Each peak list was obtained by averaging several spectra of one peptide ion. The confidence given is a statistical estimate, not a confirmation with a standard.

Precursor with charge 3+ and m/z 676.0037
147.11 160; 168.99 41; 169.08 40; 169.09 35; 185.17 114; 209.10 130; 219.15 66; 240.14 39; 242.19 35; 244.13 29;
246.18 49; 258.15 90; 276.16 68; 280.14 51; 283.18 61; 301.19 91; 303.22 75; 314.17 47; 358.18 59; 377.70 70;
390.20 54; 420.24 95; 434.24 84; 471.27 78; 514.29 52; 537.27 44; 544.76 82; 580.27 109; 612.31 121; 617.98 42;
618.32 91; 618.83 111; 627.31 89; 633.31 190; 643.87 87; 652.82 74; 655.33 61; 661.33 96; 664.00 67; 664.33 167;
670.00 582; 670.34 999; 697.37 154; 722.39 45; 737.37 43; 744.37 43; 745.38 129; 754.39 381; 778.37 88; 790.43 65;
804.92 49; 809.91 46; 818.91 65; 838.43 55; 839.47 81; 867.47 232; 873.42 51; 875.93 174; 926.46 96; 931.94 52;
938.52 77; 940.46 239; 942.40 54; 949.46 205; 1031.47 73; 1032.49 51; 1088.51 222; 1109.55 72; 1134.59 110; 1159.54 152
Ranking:
1. NSRIPEGLAGGTEGKFNEK and a sodium ion in place of a proton (+21.982 Da), position not fixed by the fragments: confident
Protein: Ferrienterobactin receptor (fepA, P05825)
Species: Escherichia coli
Fragment assignments: y1 147.11, y2-H2O 258.15, y2 276.16, b3 358.18, b7++ 377.70, y3 390.20, b8++ 434.24, b4 471.27, y4 537.27, y10++ 544.76, y11++ 580.27, b13++ 652.82, parent-H2O+++ 670.00, parent-NH3+++ 670.34, b6 697.37, y6 722.39, b15++ 745.38, b7 754.39, y15++ 778.37, b16-H2O++ 809.91, b16++ 818.91, a8 839.47, b8 867.47, y7 873.42, b17++ 875.93, b18-NH3++ 931.94, b9 938.52, b18++ 940.46, y10 1088.51, y11 1159.54

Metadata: Sample species: Escherichia coli. The technique used to fragment the peptides was HCD.